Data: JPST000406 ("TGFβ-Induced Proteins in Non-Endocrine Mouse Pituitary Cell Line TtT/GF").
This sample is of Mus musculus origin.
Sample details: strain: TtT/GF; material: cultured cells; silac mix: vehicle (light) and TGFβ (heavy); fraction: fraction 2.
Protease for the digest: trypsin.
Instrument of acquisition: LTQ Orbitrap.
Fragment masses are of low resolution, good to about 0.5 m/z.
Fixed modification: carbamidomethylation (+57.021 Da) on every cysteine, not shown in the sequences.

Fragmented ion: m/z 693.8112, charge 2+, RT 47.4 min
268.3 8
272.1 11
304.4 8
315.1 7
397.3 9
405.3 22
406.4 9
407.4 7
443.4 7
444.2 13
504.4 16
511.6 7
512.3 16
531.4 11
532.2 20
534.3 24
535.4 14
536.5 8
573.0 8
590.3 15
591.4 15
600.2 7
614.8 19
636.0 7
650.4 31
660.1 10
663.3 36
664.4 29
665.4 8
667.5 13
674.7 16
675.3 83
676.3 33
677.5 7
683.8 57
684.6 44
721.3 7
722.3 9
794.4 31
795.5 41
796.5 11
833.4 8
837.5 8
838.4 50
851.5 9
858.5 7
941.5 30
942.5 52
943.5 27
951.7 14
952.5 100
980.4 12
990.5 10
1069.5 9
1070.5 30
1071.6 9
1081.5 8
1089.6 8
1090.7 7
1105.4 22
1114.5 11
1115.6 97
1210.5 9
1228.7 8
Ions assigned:
952.5 y7
1115.6 y8
675.3 y5
838.4 y6
676.3 y5 M+1
1105.4 b9
614.8 y9^2+
512.3 y4
272.1 b3
531.4 b5-H2O
990.5 b8
397.3 y3
1210.5 y9-H2O
1228.7 y9
858.5 b7-NH3
First choice: TGLYNYYDDEK[+6.0201]
ID confidence: 0.99
Mods: a heavy SILAC label on K11
Calculated mass: 1385.6083 Da
Precursor error: -0.3 ppm
Explained intensity: 37%
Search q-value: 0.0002
Neutral mass: 1385.608 Da
Residues whose order the peaks leave open: T1-G2, E10-K11